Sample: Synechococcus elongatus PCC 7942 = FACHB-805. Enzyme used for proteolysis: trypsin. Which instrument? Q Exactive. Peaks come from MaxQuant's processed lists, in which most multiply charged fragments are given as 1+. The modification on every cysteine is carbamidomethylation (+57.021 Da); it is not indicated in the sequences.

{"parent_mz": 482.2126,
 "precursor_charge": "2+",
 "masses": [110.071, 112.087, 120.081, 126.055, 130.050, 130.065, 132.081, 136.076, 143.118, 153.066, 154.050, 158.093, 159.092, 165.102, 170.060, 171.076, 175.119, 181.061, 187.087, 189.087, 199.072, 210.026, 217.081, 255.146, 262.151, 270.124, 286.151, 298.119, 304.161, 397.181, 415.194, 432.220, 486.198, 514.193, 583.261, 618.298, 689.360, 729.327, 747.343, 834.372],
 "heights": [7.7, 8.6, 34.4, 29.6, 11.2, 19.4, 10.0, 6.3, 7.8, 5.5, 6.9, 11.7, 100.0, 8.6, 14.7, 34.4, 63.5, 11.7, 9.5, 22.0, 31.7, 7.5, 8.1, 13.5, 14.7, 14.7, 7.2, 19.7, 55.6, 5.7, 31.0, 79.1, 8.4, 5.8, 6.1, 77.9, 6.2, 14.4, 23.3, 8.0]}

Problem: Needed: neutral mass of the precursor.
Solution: With 1.00728 as the proton mass, (m/z − 1.00728) × 2 = 962.411 Da.

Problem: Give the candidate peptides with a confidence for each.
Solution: ESEWQER (high, 99%)

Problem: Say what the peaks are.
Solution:
| m/z | ion |
|---|---|
| 112.087 | imm(R-NH3) |
| 158.093 | y(1)-NH3 |
| 159.092 | imm(W) |
| 175.119 | y(1) |
| 189.087 | a(2) |
| 199.072 | b(2)-H2O |
| 217.081 | b(2) |
| 286.151 | y(2)-H2O |
| 304.161 | y(2) |
| 415.194 | y(3)-NH3 |
| 432.220 | y(3) |
| 514.193 | b(4)-H2O |
| 618.298 | y(4) |
| 729.327 | y(5)-H2O |
| 747.343 | y(5) |
| 834.372 | y(6) |

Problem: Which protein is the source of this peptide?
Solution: Small ribosomal subunit protein uS5 (rpsE, Q31L23), residues 22 to 28.

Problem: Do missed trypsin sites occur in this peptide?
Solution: No site was missed.

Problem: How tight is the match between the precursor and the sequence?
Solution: The calculated m/z comes out at 482.2120, for an error of +1.3 ppm.

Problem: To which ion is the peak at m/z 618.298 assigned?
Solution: The peak at m/z 618.298 comes from y(4), that is, the last 4 residues (WQER), charge 1+.